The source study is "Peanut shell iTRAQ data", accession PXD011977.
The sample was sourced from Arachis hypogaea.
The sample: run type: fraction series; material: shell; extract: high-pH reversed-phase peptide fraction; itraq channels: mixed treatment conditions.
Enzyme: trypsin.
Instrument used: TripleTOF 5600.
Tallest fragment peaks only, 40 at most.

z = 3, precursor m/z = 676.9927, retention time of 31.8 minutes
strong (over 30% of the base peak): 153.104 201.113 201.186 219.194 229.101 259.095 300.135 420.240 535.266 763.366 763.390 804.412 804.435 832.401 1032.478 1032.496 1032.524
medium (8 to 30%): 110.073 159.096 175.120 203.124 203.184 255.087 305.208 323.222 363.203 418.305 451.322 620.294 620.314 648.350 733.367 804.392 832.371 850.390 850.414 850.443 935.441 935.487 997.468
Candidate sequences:
1. [+304.2054]-DDLDSFPMAIQESTR | 99%
Mods: an iTRAQ 8-plex tag on the N-terminus | Elemental formula: C79[13C]7H137N22[15N]O31S | Calculated mass: 2027.9777 Da | Share of listed intensity explained: 40% | Measured neutral mass: 2027.956 Da | Stretches of unproven order: P7-M8, A9-I10, Q11-E12, S13-T14
Marked peaks: 175.12 y1 | 300.14 int(PMA) | 363.20 y3 | 420.24 b1 | 535.27 b2 | 620.29 y5 | 648.35 b3 | 763.37 b4 | 804.41 y7 | 832.40 b5-H2O | 850.41 b5 | 997.47 b6 | 1032.52 y9